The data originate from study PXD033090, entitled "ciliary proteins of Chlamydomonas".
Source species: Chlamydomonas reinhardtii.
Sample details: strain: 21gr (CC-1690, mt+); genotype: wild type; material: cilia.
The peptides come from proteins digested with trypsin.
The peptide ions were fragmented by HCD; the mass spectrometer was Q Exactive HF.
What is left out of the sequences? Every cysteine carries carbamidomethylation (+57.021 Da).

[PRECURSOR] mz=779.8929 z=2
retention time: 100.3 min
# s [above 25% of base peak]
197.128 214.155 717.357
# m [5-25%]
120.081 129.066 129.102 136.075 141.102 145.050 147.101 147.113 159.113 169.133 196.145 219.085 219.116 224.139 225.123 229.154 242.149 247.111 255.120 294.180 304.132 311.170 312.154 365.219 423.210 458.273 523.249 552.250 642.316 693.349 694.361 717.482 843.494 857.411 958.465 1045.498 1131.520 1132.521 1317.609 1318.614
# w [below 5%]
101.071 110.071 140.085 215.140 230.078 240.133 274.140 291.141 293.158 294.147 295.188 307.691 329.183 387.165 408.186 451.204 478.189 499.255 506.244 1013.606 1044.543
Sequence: QISVSSTYGINDFK
Confidence in the match: 99%
Alternatives: none found
Formula: C69H107N17O24; Theoretical neutral mass: 1557.7675 Da; Explained intensity: 31%; Bond coverage: 7 of 13; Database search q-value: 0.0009; Termini: one end was not made by the enzyme; Residues the ladder does not order: Q1-I2, S5-Y8, G9-I10, N11-D12
Peak labels: 101.071 a1 | 120.081 immonium F | 129.102 y1-H2O | 136.075 immonium Y | 147.113 y1 | 214.155 a2 | 224.139 b2-H2O | 225.123 b2-NH3 | 242.149 b2 | 274.140 internal SVS | 294.180 y2 | 311.170 b3-H2O | 312.154 b3-NH3 | 329.183 b3 | 523.249 y4 | 693.349 y6 | 1131.520 y10 | 1317.609 y12